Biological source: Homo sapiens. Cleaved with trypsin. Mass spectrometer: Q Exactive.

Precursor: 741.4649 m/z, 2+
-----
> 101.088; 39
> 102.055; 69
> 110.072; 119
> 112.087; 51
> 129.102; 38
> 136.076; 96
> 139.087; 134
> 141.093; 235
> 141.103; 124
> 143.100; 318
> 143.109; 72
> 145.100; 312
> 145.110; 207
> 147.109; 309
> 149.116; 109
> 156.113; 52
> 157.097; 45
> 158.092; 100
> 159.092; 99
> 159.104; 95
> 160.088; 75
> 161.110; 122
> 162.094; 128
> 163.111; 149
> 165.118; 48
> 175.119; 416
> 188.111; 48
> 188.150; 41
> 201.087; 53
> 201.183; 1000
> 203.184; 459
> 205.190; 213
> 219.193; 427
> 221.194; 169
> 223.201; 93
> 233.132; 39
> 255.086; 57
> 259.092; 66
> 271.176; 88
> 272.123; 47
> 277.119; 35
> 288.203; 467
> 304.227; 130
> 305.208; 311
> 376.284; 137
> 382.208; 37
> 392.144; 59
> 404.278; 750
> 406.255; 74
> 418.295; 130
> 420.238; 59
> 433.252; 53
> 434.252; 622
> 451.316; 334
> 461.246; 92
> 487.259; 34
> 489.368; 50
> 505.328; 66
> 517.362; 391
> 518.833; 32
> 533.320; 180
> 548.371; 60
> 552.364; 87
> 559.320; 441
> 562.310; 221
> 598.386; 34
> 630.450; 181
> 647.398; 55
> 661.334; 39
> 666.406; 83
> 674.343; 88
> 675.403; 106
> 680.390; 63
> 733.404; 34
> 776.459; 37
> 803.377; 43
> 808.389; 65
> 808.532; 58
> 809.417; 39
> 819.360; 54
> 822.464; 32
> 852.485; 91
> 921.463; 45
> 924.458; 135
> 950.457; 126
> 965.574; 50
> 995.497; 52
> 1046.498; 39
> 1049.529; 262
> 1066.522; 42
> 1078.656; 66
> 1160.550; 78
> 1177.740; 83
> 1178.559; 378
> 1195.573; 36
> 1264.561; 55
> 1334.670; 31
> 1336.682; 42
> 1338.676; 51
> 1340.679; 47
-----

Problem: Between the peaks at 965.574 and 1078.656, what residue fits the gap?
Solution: Delta = 113.082; match: leucine or isoleucine (L/I) (residue mass 113.084).

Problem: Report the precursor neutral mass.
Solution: 1480.915 Da [(m/z − 1.00728) × 2].

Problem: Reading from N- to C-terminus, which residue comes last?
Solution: That is lysine (K).

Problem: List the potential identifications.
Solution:
* [+304.2054]-VIIWNTK[+304.2054] [secure]

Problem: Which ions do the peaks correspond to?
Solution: 159.092 (immonium W), 376.284 (a1), 404.278 (b1), 451.316 (y1), 489.368 (a2), 517.362 (b2), 552.364 (y2), 630.450 (b3), 666.406 (y3), 852.485 (y4), 965.574 (y5), 1078.656 (y6)